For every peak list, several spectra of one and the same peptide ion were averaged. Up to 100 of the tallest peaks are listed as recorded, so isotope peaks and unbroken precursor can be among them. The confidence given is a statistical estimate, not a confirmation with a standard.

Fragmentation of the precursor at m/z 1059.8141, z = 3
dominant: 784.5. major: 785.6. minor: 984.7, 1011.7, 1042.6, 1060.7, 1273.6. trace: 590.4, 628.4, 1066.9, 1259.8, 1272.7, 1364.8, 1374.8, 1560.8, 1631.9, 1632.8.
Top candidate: PFDSAEPREEDTDAATADQM[Oxidation]TVPPTNVTR (0.90)
PTMs: oxidation on M20 | Calculated mass: 3176.4204 Da | Bond coverage: 7 of 28
Marked peaks: 590.4 (y5) | 784.5 (y7) | 984.7 (y9) | 1259.8 (y11) | 1273.6 (b11) | 1560.8 (b14) | 1631.9 (b15) | 1011.7 (b9-H2O) | 785.6 (y7 13C) | 1632.8 (b15 13C)

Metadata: Species of origin: Zea mays. Precursors were fragmented using HCD. The fragment scans are low resolution (about ±0.5 m/z).